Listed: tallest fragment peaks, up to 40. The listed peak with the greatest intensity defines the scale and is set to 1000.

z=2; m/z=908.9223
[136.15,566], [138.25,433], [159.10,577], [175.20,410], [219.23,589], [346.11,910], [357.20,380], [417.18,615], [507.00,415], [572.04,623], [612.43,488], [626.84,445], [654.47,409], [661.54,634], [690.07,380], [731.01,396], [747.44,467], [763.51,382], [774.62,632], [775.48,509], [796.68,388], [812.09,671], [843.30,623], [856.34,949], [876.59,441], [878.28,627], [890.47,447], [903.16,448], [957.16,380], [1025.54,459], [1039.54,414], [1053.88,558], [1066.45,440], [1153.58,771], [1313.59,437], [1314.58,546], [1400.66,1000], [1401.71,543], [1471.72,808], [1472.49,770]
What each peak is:
136.15 immonium Y
175.20 y1
346.11 b3
417.18 b4
661.54 y5
774.62 y6
1066.45 y8
1153.58 y9
1313.59 y10
1400.66 y11
1401.71 y11 M+1
1471.72 y12
Best hit: VVM[+15.9949]ASC[+57.0215]SEYIQNMLR
Confidence: 0.99
Alternative assignments: none in contention
Theoretical neutral mass: 1815.8318 Da; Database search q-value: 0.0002; Source protein: Kelch-like protein 31 (klhl31, Q6Q7X9); Neutral mass: 1815.830 Da

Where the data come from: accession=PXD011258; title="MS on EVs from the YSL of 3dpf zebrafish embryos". The sample derives from Danio rerio. Sample details: material: extracellular vesicles. The proteins were cleaved with trypsin. The peptide ions were fragmented by HCD; the mass spectrometer was LTQ Orbitrap. Expect fragment mass errors of up to 0.5 m/z.